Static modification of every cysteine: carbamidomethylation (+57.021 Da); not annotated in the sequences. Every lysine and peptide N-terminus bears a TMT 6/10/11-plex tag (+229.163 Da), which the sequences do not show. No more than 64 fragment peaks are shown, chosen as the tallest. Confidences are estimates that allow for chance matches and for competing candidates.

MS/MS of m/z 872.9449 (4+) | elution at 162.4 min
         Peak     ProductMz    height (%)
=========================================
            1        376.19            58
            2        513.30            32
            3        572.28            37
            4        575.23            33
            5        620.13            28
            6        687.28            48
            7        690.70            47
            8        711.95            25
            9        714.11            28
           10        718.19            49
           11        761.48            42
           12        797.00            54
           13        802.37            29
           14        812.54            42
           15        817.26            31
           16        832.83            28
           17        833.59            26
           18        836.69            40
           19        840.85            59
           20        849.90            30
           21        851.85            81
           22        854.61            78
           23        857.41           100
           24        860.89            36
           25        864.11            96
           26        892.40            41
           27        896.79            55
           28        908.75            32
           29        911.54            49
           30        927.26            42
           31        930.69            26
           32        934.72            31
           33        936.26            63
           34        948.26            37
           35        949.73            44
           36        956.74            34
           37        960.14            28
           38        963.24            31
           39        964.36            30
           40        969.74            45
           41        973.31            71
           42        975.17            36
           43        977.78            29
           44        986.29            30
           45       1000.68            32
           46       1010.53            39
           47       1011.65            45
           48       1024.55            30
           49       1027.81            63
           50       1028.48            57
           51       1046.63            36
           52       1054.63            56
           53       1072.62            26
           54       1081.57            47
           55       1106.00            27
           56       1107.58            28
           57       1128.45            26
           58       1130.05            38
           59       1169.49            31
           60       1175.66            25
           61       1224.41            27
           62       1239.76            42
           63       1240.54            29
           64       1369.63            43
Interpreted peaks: 572.28 (y5) | 620.13 (y11++) | 687.28 (y6) | 802.37 (y7) | 812.54 (b6) | 896.79 (b24+++) | 911.54 (b7) | 973.31 (b26+++) | 1010.53 (y9) | 1024.55 (b8) | 1028.48 (b18++) | 1072.62 (y20-H2O++) | 1081.57 (y20++) | 1175.66 (b21++) | 1224.41 (y23-H2O++ or y23-NH3++)
Peptide matches:
1. VGVIVDVLSDTASNHNGFPVVEHADDTQPAR - probable
Theoretical neutral mass: 3487.7535 Da; Mass error: -0.9 ppm; From protein: H(+)/Cl(-) exchange transporter 7 (CLCN7, P51798)

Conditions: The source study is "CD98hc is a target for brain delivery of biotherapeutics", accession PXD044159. Sample: Homo sapiens. Brain capillaries lysed in DDM buffer, sonicated, reduced/alkylated, TCA-precipitated, LysC/trypsin digested, TMT 10-plex labelled, pooled, high-pH reversed-phase fractionated into 8 fractions; LC-MS2/MS3 on Orbitrap Fusion. The peptides result from digestion with trypsin. The fragmentation method was CID, and the measurements were made on Orbitrap Fusion. Expect fragment mass errors of up to 0.5 m/z.